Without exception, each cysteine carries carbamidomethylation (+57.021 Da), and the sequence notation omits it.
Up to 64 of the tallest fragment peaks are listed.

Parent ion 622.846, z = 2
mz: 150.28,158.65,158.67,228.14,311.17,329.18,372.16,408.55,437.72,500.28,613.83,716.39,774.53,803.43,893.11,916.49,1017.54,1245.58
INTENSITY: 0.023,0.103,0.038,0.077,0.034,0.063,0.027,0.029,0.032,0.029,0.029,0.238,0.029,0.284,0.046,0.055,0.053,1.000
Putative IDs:
* LNTLSPAEGSKK, probability 0.90
Modified residues: none
Chemical formula: C53H93N15O19
Calculated mass: 1243.6772 Da
Matched intensity: 33%
Backbone bonds with an ion: 4 of 11
Measured neutral mass: 1243.677 Da
Order not fixed by the main ion series: L1-N2, P6-K12
Assignments: 228.14 b_2 | 311.17 b_3-H2O | 329.18 b_3 | 500.28 y_10-H2O 2+ | 716.39 y_7 | 803.43 y_8

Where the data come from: Organism of origin: Escherichia coli. Sample conditions: strain: chi1488 (minicell-producing); material: minicells (cell poles); extract: anti-GFP pull-down of MS2-GFP-bound RNA, on-bead tryptic digest. Proteolysis: trypsin. These spectra were measured on Q Exactive Plus. Processing: isotope clusters collapsed and converted to charge 1; other peaks left as measured.